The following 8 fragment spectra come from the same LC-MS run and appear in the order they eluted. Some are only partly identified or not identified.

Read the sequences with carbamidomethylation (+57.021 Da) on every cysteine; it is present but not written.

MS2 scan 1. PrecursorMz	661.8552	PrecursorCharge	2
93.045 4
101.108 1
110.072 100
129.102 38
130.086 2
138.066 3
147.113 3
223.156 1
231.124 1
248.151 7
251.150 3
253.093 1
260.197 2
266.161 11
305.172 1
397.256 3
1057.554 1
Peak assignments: 147.113 -> y1 +K, 260.197 -> y2 +L, 397.256 -> y3 +H, 1057.554 -> y9, 266.161 -> b2 +HK, 129.102 -> y1-H2O, 130.086 -> y1-NH3, 248.151 -> b2-H2O, 223.156 -> int(HL-CO), 251.150 -> int(HL), 253.093 -> int(DH), 101.108 -> imm. K, 110.072 -> imm. H
Possible sequences:
1) HKTTITEDHLK (0.90)
Precursor neutral mass: 1321.696 Da

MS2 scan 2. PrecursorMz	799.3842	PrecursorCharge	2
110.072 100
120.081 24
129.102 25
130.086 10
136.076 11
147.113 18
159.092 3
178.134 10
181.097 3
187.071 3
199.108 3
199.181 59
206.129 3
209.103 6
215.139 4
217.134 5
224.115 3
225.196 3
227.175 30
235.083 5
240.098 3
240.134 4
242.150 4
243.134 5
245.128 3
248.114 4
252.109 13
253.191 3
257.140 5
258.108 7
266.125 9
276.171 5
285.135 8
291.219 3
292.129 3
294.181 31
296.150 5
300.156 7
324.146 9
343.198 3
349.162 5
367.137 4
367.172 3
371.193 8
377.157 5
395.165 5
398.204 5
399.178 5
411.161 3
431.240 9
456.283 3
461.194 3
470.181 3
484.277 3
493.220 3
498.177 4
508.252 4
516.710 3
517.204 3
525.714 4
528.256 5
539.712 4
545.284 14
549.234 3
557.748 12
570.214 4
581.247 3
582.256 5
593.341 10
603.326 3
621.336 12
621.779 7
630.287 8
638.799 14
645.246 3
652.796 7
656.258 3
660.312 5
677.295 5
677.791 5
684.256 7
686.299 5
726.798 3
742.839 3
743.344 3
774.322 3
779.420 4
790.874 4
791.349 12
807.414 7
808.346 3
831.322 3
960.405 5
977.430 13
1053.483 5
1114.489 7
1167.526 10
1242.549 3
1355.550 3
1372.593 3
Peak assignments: 147.113 -> y1 +K, 294.181 -> y2 +F, 431.240 -> y3 +H, 545.284 -> y4 +N, 660.312 -> y5 +D, 791.349 -> y6 +M, 977.430 -> y7 +W, 1114.489 -> y8 +H, 557.748 -> y8 2+, 1242.549 -> y10 +GA, 621.779 -> y10 2+, 686.299 -> y11 2+ +E, 742.839 -> y12 2+ +L, 227.175 -> b2 +LL, 484.277 -> b5 +EGA, 621.336 -> b6 +H, 807.414 -> b7 +W, 1053.483 -> b9 +MD, 1167.526 -> b10 +N, 652.796 -> b11 2+ +H, 129.102 -> y1-H2O, 130.086 -> y1-NH3, 276.171 -> y2-H2O, 528.256 -> y4-NH3, 774.322 -> y6-NH3, 960.405 -> y7-NH3, 549.234 -> y8-NH3 2+, 677.295 -> y11-H2O 2+, 677.791 -> y11-NH3 2+, 603.326 -> b6-H2O, 199.181 -> a2, 456.283 -> a5, 593.341 -> a6, 779.420 -> a7, 790.874 -> precursor-NH3 2+, 187.071 -> int(EG), 209.103 -> int(AH), 215.139 -> int(LE-CO), 224.115 -> int(NH-CO), 240.098 -> int(EGA-H2O), 243.134 -> int(LE), 252.109 -> int(NH), 257.140 -> int(HF-CO), 258.108 -> int(EGA), 266.125 -> int(GAH), 285.135 -> int(HF), 296.150 -> int(HW-CO), 300.156 -> int(LEG), 324.146 -> int(HW), 367.137 -> int(DNH), 371.193 -> int(LEGA), 395.165 -> int(EGAH), 399.178 -> int(NHF), 498.177 -> int(MDNH), 570.214 -> int(HWMD), 110.072 -> imm. H, 120.081 -> imm. F, 159.092 -> imm. W, 743.344 -> y12 2+ isotope
Possible sequences:
1) LLEGAHWMDNHFK (0.99)
Precursor neutral mass: 1596.754 Da

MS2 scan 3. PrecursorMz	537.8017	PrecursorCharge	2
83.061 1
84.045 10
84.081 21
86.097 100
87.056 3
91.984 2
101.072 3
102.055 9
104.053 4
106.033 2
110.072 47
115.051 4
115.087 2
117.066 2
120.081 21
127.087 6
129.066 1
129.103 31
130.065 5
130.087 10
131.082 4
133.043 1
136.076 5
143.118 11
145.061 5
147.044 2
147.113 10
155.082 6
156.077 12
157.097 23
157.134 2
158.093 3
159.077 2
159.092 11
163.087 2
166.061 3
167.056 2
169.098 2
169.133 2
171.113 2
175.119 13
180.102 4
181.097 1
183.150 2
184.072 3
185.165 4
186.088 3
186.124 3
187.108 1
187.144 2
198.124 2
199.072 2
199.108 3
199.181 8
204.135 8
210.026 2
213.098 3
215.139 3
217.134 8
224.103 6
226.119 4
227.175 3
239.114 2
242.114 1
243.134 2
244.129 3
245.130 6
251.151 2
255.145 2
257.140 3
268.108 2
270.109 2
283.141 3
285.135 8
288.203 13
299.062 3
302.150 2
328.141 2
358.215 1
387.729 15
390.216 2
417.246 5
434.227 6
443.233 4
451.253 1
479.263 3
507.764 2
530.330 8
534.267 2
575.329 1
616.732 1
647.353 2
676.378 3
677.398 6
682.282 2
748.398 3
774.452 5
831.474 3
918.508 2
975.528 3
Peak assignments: 175.119 -> y1 +R, 288.203 -> y2 +L, 417.246 -> y3 +E, 530.330 -> y4 +L, 677.398 -> y5 +F, 774.452 -> y6 +P, 387.729 -> y6 2+, 831.474 -> y7 +G, 918.508 -> y8 +S, 975.528 -> y9 +G, 157.097 -> b2 +VG, 244.129 -> b3 +S, 158.093 -> y1-NH3, 479.263 -> y9-H2O 2+, 226.119 -> b3-H2O, 283.141 -> b4-H2O, 129.103 -> a2, 117.066 -> int(GS-CO), 127.087 -> int(GP-CO), 145.061 -> int(GS), 155.082 -> int(GP), 215.139 -> int(LE-CO), 217.134 -> int(PF-CO), 224.103 -> int(SGP-H2O), 242.114 -> int(SGP), 243.134 -> int(LE), 245.130 -> int(PF), 302.150 -> int(GPF), 358.215 -> int(PFL), 84.045 -> imm. E-H2O, 86.097 -> imm. L/I, 102.055 -> imm. E, 120.081 -> imm. F
Possible sequences:
1) VGSGPFLELR (0.99)
Precursor neutral mass: 1073.589 Da

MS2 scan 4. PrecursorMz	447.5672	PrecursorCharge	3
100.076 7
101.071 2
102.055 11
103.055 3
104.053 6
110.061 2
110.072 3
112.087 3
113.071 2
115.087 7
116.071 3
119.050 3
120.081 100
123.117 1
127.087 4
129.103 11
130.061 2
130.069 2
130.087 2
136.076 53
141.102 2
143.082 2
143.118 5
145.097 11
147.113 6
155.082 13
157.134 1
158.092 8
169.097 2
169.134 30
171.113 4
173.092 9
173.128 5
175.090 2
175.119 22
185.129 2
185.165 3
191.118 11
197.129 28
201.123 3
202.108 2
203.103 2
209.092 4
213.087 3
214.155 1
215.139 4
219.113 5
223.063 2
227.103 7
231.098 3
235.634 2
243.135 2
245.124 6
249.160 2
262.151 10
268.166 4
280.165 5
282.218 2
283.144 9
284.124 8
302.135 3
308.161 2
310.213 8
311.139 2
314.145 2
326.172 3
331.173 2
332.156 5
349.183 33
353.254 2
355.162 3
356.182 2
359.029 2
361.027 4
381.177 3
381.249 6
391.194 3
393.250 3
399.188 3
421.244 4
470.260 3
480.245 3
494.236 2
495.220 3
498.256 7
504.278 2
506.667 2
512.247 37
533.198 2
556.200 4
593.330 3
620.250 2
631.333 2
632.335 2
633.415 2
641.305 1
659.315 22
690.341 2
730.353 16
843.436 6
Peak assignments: 175.119 -> y1 +R, 262.151 -> y2 +S, 349.183 -> y3 +S, 512.247 -> y4 +Y, 659.315 -> y5 +F, 730.353 -> y6 +A, 843.436 -> y7 +I, 173.092 -> b2 +AT, 302.135 -> b3 +E, 399.188 -> b4 +P, 498.256 -> b5 +V, 158.092 -> y1-NH3, 245.124 -> y2-NH3, 331.173 -> y3-H2O, 332.156 -> y3-NH3, 494.236 -> y4-H2O, 495.220 -> y4-NH3, 641.305 -> y5-H2O, 155.082 -> b2-H2O, 284.124 -> b3-H2O, 381.177 -> b4-H2O, 480.245 -> b5-H2O, 593.330 -> b6-H2O, 145.097 -> a2, 470.260 -> a5, 157.134 -> int(IA-CO), 169.134 -> int(PV-CO), 185.129 -> int(IA), 191.118 -> int(AF-CO), 197.129 -> int(PV), 203.103 -> int(TE-CO), 209.092 -> int(EP-H2O), 213.087 -> int(TE-H2O), 219.113 -> int(AF), 227.103 -> int(EP), 231.098 -> int(TE), 283.144 -> int(FY-CO), 308.161 -> int(EPV-H2O), 310.213 -> int(PVI), 311.139 -> int(FY), 326.172 -> int(EPV), 381.249 -> int(PVIA), 102.055 -> imm. E, 112.087 -> imm. R-NH3, 120.081 -> imm. F, 136.076 -> imm. Y
Possible sequences:
1) ATEPVIAFYSSR (0.99)
Precursor neutral mass: 1339.680 Da

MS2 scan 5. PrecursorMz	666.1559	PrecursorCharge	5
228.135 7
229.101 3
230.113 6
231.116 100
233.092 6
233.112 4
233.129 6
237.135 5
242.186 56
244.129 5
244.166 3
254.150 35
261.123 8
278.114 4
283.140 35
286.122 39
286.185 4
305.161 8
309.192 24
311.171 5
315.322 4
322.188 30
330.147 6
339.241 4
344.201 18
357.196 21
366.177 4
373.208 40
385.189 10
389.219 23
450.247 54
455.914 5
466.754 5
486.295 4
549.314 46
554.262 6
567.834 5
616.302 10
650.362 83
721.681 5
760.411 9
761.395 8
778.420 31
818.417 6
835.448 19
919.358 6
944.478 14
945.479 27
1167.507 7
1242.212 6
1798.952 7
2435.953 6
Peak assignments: 322.188 -> y2 +FR, 450.247 -> y3 +Q, 549.314 -> y4 +V, 650.362 -> y5 +T, 778.420 -> y6 +Q, 835.448 -> y7 +G, 466.754 -> y8 2+ +P, 231.116 -> b2 +VM, 344.201 -> b3 +I, 305.161 -> y2-NH3, 760.411 -> y6-H2O, 761.395 -> y6-NH3, 818.417 -> y7-NH3, 228.135 -> int(VQ), 229.101 -> int(PM), 230.113 -> int(QT), 233.129 -> int(PY-CO), 242.186 -> int(IK), 244.129 -> int(DK), 261.123 -> int(PY), 278.114 -> int(YN), 283.140 -> int(PGQ), 330.147 -> int(PMT), 339.241 -> int(IKP), 357.196 -> int(KPM), 389.219 -> int(KPY)
Possible sequences:
1) VMIKPYKPMTFVQTDKPIYNPGQTVQFR (0.90)
Precursor neutral mass: 3325.743 Da

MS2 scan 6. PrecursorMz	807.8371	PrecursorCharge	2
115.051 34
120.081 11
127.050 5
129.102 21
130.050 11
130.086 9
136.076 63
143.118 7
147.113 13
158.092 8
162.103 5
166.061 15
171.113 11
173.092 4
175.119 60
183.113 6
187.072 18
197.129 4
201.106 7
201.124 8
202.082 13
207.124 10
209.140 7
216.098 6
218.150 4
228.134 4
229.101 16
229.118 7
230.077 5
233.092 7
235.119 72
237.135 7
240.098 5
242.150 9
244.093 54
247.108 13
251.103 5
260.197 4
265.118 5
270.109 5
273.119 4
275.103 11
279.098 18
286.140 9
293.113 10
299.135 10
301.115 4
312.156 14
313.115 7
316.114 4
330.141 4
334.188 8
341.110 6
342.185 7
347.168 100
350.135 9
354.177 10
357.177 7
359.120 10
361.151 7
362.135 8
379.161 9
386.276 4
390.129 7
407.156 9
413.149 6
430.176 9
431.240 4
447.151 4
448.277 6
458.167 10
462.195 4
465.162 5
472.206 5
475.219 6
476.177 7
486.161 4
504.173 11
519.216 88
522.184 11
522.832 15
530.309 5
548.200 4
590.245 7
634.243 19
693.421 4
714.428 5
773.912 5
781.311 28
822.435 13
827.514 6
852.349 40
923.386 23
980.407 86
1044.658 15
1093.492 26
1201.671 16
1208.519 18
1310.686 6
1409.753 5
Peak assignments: 175.119 -> y1 +R, 347.168 -> y3 +GD, 462.195 -> y4 +D, 519.216 -> y5 +G, 634.243 -> y6 +D, 781.311 -> y7 +F, 852.349 -> y8 +A, 923.386 -> y9 +A, 980.407 -> y10 +G, 1093.492 -> y11 +L, 1208.519 -> y12 +D, 115.051 -> b2 +GG, 244.093 -> b3 +E, 407.156 -> b4 +Y, 522.184 -> b5 +D, 158.092 -> y1-NH3, 273.119 -> y2-NH3, 330.141 -> y3-NH3, 504.173 -> b5-H2O, 216.098 -> a3, 379.161 -> a4, 143.118 -> int(LG-CO), 171.113 -> int(LG), 187.072 -> int(GE), 201.124 -> int(DL-CO), 229.118 -> int(DL), 230.077 -> int(GDG), 242.150 -> int(LGA), 251.103 -> int(YD-CO), 265.118 -> int(EY-CO), 275.103 -> int(EY-H2O), 279.098 -> int(YD), 286.140 -> int(DLG), 293.113 -> int(EY), 350.135 -> int(GEY), 357.177 -> int(DLGA), 465.162 -> int(GEYD), 120.081 -> imm. F, 136.076 -> imm. Y
Possible sequences:
1) GGEYDLGAAFDGDGDR (0.99)
Precursor neutral mass: 1613.660 Da

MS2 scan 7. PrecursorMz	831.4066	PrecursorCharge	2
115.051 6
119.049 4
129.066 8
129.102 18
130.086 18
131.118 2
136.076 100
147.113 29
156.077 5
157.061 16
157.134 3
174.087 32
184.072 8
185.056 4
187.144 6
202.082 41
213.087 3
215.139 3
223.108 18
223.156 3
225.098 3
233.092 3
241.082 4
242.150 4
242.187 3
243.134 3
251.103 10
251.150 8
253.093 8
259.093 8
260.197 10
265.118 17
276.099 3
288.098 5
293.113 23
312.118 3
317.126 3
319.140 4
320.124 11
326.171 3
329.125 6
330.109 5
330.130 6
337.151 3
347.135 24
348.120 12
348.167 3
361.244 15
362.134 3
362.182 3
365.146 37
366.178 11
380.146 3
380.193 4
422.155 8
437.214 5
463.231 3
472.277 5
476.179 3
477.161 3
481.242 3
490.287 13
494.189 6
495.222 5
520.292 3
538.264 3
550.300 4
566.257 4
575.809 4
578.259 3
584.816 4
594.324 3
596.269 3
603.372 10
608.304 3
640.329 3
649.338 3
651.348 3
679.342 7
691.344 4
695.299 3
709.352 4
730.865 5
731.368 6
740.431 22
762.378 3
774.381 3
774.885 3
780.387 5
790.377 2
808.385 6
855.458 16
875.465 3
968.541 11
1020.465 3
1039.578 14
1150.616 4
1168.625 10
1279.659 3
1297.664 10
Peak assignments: 147.113 -> y1 +K, 260.197 -> y2 +L, 361.244 -> y3 +T, 490.287 -> y4 +E, 603.372 -> y5 +L, 740.431 -> y6 +H, 855.458 -> y7 +D, 968.541 -> y8 +L, 1039.578 -> y9 +A, 520.292 -> y9 2+, 1168.625 -> y10 +E, 584.816 -> y10 2+, 1297.664 -> y11 +E, 649.338 -> y11 2+, 730.865 -> y12 2+ +Y, 774.381 -> y13 2+ +S, 202.082 -> b2 +NS, 365.146 -> b3 +Y, 494.189 -> b4 +E, 129.102 -> y1-H2O, 130.086 -> y1-NH3, 242.187 -> y2-H2O, 472.277 -> y4-H2O, 1150.616 -> y10-H2O, 575.809 -> y10-H2O 2+, 1279.659 -> y11-H2O, 640.329 -> y11-H2O 2+, 184.072 -> b2-H2O, 185.056 -> b2-NH3, 347.135 -> b3-H2O, 348.120 -> b3-NH3, 476.179 -> b4-H2O, 477.161 -> b4-NH3, 174.087 -> a2, 337.151 -> a3, 187.144 -> int(TL-CO), 215.139 -> int(TL), 223.108 -> int(SY-CO), 223.156 -> int(HL-CO), 225.098 -> int(DH-CO), 233.092 -> int(SY-H2O), 241.082 -> int(EE-H2O), 243.134 -> int(LE), 251.103 -> int(SY), 251.150 -> int(HL), 253.093 -> int(DH), 259.093 -> int(EE), 265.118 -> int(YE-CO), 293.113 -> int(YE), 312.118 -> int(EEA-H2O), 330.130 -> int(EEA), 362.134 -> int(SYE-H2O), 362.182 -> int(HLE-H2O), 366.178 -> int(LDH), 380.146 -> int(SYE), 380.193 -> int(HLE), 422.155 -> int(YEE), 437.214 -> int(ALDH), 481.242 -> int(HLET), 495.222 -> int(DHLE), 136.076 -> imm. Y, 731.368 -> y12 2+ isotope, 774.885 -> y13 2+ isotope
Possible sequences:
1) NSYEEALDHLETLK (0.65)
2) NSYEEAIDHLETLK (0.35)
The sequence fits with Ile and with Leu.
Precursor neutral mass: 1660.799 Da

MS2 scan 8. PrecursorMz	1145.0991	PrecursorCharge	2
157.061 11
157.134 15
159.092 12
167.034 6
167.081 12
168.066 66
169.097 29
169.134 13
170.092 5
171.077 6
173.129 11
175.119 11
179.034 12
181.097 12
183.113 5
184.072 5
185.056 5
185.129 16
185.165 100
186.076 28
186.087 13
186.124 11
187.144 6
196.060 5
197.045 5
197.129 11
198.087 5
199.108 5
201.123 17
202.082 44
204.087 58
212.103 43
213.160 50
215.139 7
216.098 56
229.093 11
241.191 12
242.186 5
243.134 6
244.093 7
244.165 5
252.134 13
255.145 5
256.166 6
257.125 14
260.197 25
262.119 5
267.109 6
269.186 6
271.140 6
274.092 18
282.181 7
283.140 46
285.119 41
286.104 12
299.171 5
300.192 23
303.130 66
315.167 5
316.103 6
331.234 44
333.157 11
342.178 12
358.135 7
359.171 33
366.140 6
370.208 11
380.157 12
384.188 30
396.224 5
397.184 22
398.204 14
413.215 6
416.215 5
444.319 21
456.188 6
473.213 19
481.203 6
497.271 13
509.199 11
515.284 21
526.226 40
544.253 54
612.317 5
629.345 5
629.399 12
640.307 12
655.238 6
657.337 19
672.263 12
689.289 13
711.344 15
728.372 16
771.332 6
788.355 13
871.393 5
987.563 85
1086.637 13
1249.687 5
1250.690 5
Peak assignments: 260.197 -> y2 +LK, 331.234 -> y3 +A, 444.319 -> y4 +I, 629.399 -> y6 +NA, 987.563 -> y9 +PNF, 1086.637 -> y10 +V, 1249.687 -> y11 +Y, 213.160 -> b2 +VI, 300.192 -> b3 +S, 515.284 -> b5 +NT, 242.186 -> y2-H2O, 282.181 -> b3-H2O, 396.224 -> b4-H2O, 497.271 -> b5-H2O, 185.165 -> a2, 256.166 -> int(AIA), 283.140 -> int(PAN), 285.119 -> int(SNT-H2O), 299.171 -> int(NAI), 303.130 -> int(SNT), 315.167 -> int(ISN), 333.157 -> int(FNA), 358.135 -> int(NNE), 359.171 -> int(PNF), 370.208 -> int(NAIA), 384.188 -> int(NTPA), 397.184 -> int(PANN), 416.215 -> int(ISNT), 473.213 -> int(PNFN), 526.226 -> int(PANNE), 544.253 -> int(PNFNA), 657.337 -> int(PNFNAI), 689.289 -> int(PANNEY), 1250.690 -> y11 isotope
Possible sequences:
1) VISNTPANNEYVPNFNAIALK (0.99)
Precursor neutral mass: 2288.184 Da

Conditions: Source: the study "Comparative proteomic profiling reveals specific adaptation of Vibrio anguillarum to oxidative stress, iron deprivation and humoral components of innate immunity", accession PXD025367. Cultures in LB with 2% salt (LBs20) at 25°C harvested at several OD600 values or grown in M9va with salmon serum; pellet and secretome separated, bead homogenization, TCA precipitation, trypsin digestion, nanoLC-MS/MS on Ultimate 3000 with Q Exactive. Sample conditions: organism: Vibrio anguillarum. Digestion of the proteins employed trypsin. The instrument in this experiment was Q Exactive; ions were fragmented by HCD.